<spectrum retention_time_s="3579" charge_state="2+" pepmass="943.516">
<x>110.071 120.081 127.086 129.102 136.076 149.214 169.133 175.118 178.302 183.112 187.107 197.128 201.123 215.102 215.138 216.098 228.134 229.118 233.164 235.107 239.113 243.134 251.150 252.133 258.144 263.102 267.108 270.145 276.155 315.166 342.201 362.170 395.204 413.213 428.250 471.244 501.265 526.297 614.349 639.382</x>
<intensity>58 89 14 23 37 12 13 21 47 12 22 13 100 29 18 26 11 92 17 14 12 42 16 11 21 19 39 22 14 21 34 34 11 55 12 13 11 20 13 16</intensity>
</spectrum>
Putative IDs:
  DLLEYLSVSQVIIHEK [90%]
Chemical formula: C86H140N20O27
Share of listed intensity explained: 64%
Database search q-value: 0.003
Source protein: Peptidase S1 domain-containing protein (O3P69_014856, A0AAW0TZH5)
Protein positions: 171-186
Protein's organism: Scylla paramamosain
Measured neutral mass: 1885.017 Da
Matched peaks: imm(H) (110.071), y1-H2O (129.102), imm(Y) (136.076), int. SV (187.107), a2 (201.123), int. LE-CO (215.138), int. SQ (216.098), int. QV (228.134), b2 (229.118), int. HE-CO (239.113), int. LE (243.134), int. IH (251.150), y2-H2O (258.144), int. HE (267.108), y2 (276.155), int. VSQ (315.166), b3 (342.201), y3-H2O (395.204), y3 (413.213), int. SQVI (428.250), b4 (471.244), y4 (526.297), y5 (639.382)

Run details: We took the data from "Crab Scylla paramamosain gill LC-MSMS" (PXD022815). Species: Scylla paramamosain. Enzyme: trypsin. Data were collected with HCD fragmentation on Orbitrap Fusion Lumos.